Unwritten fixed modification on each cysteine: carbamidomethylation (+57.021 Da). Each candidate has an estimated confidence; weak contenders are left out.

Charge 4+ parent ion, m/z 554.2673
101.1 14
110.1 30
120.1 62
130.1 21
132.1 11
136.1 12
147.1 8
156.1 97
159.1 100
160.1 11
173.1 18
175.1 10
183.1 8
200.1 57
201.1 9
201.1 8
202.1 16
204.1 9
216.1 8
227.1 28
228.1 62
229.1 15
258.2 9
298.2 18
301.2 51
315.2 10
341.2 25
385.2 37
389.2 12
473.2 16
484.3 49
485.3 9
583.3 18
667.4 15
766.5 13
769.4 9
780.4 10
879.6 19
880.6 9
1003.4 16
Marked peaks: nothing assigned
Candidate sequences: not identified
Measured neutral mass: 2213.040 Da

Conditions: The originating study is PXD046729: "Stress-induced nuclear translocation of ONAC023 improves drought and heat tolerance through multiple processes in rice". Species of origin: Oryza sativa. Experimental condition: strain: Zhonghua 11 (japonica); material: seedlings; extract: anti-FLAG immunoprecipitation, in-gel trypsin digest. Instrument | LTQ Orbitrap Velos. Fragment tolerance: 0.5 m/z.